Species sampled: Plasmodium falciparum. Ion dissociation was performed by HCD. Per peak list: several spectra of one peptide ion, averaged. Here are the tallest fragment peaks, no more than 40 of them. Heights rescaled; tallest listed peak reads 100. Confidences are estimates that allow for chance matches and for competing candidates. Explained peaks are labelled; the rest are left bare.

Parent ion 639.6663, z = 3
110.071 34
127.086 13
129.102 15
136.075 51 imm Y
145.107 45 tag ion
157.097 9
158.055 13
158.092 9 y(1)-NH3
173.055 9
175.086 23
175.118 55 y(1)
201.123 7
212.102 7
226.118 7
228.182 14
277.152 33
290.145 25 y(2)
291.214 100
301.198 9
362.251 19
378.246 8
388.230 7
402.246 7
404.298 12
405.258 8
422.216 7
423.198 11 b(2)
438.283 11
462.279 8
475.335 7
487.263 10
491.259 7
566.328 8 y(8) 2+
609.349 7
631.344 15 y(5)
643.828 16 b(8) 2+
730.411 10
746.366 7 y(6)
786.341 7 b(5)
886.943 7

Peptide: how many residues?
13 residues.

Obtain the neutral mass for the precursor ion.
In daltons, 1915.977, from (m/z − 1.00728) × 3.

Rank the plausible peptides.
(+144.10)-YDSFEIK(+144.10)DVLEDR [99%]

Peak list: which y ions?
y1, y2, y5, y6 and y8.

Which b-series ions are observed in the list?
b2, b5 and b8.